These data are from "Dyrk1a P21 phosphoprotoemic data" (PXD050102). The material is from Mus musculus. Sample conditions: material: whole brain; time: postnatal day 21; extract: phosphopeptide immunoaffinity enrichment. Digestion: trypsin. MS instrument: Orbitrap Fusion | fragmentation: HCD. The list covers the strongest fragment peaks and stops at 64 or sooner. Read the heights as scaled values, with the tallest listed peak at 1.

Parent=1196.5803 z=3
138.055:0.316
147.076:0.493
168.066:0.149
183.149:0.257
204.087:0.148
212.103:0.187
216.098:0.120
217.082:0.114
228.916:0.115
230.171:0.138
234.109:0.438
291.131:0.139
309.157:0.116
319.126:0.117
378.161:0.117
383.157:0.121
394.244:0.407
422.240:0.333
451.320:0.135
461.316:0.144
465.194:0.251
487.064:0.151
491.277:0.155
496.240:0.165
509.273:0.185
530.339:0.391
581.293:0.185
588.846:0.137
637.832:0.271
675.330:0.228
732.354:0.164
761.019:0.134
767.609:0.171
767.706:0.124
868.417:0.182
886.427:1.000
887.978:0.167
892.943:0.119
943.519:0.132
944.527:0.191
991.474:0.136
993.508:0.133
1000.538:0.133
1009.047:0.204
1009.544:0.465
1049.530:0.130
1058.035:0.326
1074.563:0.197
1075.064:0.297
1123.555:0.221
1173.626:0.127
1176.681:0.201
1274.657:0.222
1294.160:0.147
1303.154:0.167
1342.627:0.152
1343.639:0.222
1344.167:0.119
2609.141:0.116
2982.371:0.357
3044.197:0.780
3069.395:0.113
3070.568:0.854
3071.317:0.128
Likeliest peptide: (+304.21)-RS(+79.97)PEHLGLPQSQSALEMPNGSTPGGPISSGSQ
Certainty: 99%
Not ruled out: none found
Modified residues: a TMTpro tag on the N-terminus and phosphorylation on S2; Chemical formula: C141[13C]7H241N42[15N]2O55PS; Precursor mass error: +4.0 ppm; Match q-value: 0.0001; Protein match: Serine/threonine-protein phosphatase 6 regulatory subunit 1 (Ppp6r1, Q7TSI3); Position in protein: 825-856; Species: Mus musculus; Residues the ladder does not order: S2-H5, L6-G7, P9-L15, P18-T22, P23-G24, P26-I27
Assignments: 147.076 y1 | 212.103 PN internal | 216.098 y2-H2O | 217.082 y2-NH3 | 234.109 y2 | 291.131 y3 | 309.157 PGGP internal | 319.126 SSGS internal | 378.161 y4 | 422.240 PGGPI internal | 461.316 b1 | 465.194 y5 | 496.240 b5^2 | 509.273 PGGPIS internal | 530.339 b2-H3PO4 | 581.293 b7^2 | 588.846 b8-H3PO4^2 | 637.832 b8^2 | 675.330 y7 | 732.354 y8 | 868.417 y10-H2O | 886.427 y10 | 887.978 b14-H3PO4^2 | 892.943 b13-NH3^2 | 944.527 b15-H3PO4^2 | 991.474 b5 | 993.508 b15^2 | 1009.047 b16-H3PO4^2 | 1009.544 b16-H3PO4^2 isotope | 1049.530 b16-NH3^2 | 1058.035 b16^2 | 1074.563 b17-H3PO4^2 | 1075.064 b17-H3PO4^2 isotope | 1123.555 b17^2 | 1176.681 b8-H3PO4 | 1274.657 b8 | 1342.627 y15 | 1343.639 y15 isotope